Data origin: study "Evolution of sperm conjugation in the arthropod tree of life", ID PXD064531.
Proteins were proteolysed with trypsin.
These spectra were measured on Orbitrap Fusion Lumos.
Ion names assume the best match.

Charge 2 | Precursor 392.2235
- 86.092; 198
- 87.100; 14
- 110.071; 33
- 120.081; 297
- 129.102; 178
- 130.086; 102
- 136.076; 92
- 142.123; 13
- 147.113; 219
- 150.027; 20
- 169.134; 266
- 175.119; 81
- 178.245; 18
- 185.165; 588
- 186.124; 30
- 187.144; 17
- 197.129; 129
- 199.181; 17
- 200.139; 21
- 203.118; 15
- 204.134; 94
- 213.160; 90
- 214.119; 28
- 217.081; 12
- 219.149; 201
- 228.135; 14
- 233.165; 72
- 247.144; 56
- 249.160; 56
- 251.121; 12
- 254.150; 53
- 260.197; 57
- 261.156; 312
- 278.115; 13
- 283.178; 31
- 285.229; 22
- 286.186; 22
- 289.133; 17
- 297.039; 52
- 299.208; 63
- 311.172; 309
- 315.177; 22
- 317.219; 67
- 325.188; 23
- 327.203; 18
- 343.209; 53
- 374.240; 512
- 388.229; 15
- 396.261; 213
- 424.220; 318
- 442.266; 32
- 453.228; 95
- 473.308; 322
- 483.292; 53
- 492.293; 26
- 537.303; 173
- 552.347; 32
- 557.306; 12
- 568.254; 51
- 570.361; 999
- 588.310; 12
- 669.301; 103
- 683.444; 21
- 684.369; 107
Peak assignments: 424.220 (y4), 261.156 (y3), 120.081 (immonium F), 147.113 (y1), 219.149 (a2), 129.102 (y1-H2O), 537.303 (y5), 684.369 (y6), 130.086 (y1-NH3), 204.134 (y2), 136.076 (immonium Y), 247.144 (b2), 186.124 (y2-H2O), 278.115 (int(YGG))
Best hit: VFIYGGK (99%)
Modified residues: none
Mass error: -0.3 ppm
Intensity explained: 30%
Bonds covered: 6 of 6
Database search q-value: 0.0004
Residues the ladder does not order: none